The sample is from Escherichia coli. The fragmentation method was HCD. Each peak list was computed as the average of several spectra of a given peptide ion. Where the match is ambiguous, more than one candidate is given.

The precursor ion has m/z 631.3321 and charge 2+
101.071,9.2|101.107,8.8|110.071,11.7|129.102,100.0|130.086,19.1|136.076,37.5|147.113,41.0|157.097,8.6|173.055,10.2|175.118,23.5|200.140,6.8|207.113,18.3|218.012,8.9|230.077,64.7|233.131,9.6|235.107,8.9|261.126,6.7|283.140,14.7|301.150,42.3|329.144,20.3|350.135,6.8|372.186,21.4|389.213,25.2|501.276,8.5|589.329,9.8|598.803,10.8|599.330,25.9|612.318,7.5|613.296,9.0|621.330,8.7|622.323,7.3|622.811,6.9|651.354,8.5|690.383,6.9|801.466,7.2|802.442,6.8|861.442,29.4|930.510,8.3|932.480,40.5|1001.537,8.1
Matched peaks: 101.071 -> imm. Q; 101.107 -> imm. K; 175.118 -> y_1; 233.131 -> a_2; 261.126 -> b_2; 501.276 -> y_9++; 599.330 -> p-CH4SO++; 622.323 -> p-H2O++; 622.811 -> p-NH3++; 801.466 -> y_7; 930.510 -> y_8; 1001.537 -> y_9
Suggested sequence: M[Oxidation]LAEQKVEAAR
P(correct): 0.90
PTMs: oxidation on M1 | Theoretical neutral mass: 1260.6496 Da | Intensity explained: 18% | Bonds covered: 4 of 10 | Protein: Chaperone protein HscA (hscA, P0A6Z1) | Protein's organism: Escherichia coli | Residues the ladder does not order: M1-L2, Q5-A10